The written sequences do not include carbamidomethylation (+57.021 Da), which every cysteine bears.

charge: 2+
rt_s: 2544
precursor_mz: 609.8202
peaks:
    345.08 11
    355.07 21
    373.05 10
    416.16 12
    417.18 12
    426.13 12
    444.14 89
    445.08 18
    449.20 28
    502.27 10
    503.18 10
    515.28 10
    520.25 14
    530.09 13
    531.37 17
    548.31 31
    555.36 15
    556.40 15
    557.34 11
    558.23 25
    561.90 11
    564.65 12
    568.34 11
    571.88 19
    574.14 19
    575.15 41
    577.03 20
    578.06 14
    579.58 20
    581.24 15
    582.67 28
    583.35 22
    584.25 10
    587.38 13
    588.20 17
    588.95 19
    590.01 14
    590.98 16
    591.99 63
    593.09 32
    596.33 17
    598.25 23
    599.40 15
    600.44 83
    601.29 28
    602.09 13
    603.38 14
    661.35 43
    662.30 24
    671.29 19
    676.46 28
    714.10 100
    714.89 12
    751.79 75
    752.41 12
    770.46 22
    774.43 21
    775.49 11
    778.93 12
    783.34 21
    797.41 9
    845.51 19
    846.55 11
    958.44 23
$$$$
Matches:
  VGGCALLVCAAK: 99%
Calculated mass: 1217.6260 Da
Matched intensity: 25%
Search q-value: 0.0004
Observed mass: 1217.626 Da
Interpreted peaks: 449.20 is y4+; 548.31 is y5+; 661.35 is y6+; 774.43 is y7+; 845.51 is y8+; 558.23 is b6+; 671.29 is b7+; 770.46 is b8+; 752.41 is b8-H2O+; 417.18 is a5+; 600.44 is parent-H2O++; 662.30 is y6+ isotope; 775.49 is y7+ isotope; 846.55 is y8+ isotope

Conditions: The proteins underwent trypsin digestion. MS/MS fragmentation: CID. Fragment m/z values are accurate only to about 0.5.